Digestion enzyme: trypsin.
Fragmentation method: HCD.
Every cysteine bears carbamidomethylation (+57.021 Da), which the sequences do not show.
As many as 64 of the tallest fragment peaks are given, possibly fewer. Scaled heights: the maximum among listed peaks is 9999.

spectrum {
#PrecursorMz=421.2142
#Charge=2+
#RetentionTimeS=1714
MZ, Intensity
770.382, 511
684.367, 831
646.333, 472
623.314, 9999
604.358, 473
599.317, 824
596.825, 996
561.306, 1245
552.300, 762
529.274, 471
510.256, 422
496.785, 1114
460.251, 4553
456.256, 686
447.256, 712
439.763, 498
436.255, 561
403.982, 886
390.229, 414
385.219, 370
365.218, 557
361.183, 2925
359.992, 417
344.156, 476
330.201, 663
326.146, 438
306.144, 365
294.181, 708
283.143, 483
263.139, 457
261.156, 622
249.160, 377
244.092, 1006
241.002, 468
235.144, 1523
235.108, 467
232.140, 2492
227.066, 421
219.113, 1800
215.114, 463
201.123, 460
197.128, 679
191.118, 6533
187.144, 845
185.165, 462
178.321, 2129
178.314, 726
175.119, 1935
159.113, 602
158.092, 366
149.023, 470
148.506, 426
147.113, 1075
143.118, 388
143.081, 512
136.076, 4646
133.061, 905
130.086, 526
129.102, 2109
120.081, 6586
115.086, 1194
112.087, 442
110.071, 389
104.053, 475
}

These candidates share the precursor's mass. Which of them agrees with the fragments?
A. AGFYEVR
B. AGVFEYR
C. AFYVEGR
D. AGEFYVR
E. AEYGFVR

AFYVEGR, option C. How many b and y ions does each candidate match? 2 for A, 2 for B, 7 for C, 2 for D and 2 for E.

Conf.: 99%
Fragment assignments: 175.119 -> y1, 232.140 -> y2, 361.183 -> y3, 460.251 -> y4, 623.314 -> y5, 770.382 -> y6, 219.113 -> b2, 158.092 -> y1-NH3, 215.114 -> y2-NH3, 344.156 -> y3-NH3, 191.118 -> a2, 235.144 -> int. YV-CO, 263.139 -> int. YV, 112.087 -> imm. R-NH3, 120.081 -> imm. F, 136.076 -> imm. Y
Probable second peptide in the scan: VREALDMSVNK, 3+, precursor 421.22. Ions: 147.113 -> y1, 261.156 -> y2, 385.219 -> b3, 447.256 -> y4, 456.256 -> b4, 684.367 -> b6